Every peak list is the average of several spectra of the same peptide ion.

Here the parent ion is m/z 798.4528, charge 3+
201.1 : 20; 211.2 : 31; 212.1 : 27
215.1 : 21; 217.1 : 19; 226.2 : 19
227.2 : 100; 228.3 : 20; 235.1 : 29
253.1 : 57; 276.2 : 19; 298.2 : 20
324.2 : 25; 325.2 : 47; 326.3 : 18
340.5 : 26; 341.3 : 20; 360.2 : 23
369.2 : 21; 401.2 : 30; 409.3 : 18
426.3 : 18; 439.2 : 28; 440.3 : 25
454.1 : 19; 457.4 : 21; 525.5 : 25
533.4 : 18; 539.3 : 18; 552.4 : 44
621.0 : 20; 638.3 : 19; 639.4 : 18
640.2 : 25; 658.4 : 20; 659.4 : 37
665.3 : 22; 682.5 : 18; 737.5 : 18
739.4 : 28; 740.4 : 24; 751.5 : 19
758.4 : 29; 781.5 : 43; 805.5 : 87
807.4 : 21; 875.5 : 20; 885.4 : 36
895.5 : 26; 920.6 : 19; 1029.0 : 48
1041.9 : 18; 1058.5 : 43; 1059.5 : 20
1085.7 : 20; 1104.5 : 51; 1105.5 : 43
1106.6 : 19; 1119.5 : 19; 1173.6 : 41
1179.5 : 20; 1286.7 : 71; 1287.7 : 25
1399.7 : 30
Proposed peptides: {"LLPQVSLITPNLPEAAALLDAPH": 0.99}
Formula: C110H181N27O32
Share of listed intensity explained: 27%
Backbone bonds with an ion: 10 of 22
From protein: Hydroxymethylpyrimidine/phosphomethylpyrimidine kinase (thiD, P76422)
Position in protein: 129-151
Residues the ladder does not order: P3-S6, I8-L12, P13-E14, D20-A21, P22-H23
Ion assignments: 227.2 b2+, 235.1 y2-H2O+, 253.1 y2+, 324.2 b3+ or y3+, 439.2 y4+, 533.4 b5-H2O+, 552.4 y5+, 638.3 b6+, 665.3 y6+, 751.5 b7+, 758.4 b14++, 807.4 y8+, 1104.5 y11+, 1105.5 y11+ iso1

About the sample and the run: The sample material stems from Escherichia coli. Dissociation method: HCD. Fragment masses are of low resolution, good to about 0.5 m/z.